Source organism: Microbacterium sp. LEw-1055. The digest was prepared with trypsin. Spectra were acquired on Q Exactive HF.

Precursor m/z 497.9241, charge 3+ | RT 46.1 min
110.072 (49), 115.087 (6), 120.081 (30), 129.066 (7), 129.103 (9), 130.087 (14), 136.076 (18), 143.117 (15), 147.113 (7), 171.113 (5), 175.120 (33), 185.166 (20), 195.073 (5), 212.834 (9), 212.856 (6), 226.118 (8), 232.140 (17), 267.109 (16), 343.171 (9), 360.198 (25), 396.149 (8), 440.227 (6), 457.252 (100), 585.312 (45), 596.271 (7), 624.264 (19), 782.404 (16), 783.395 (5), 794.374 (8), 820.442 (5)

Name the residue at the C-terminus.
Arginine (R).

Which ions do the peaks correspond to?
175.12 y1 +R
232.14 y2 +G
360.20 y3 +Q
457.25 y4 +P
585.31 y6 +GA
624.26 b5
794.37 b7 +IG
343.17 y3-NH3
440.23 y4-NH3
596.27 a5
129.07 int GA
143.12 int IG-CO
171.11 int IG
226.12 int PQ
267.11 int EH
110.07 imm(H)

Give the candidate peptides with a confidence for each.
LDEHEIGLGAPQGR 0.99

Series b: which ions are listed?
b5 and b7.

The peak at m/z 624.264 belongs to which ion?
That's b5 at m/z 624.264, in other words the first 5 residues (LDEHE), charge 1+.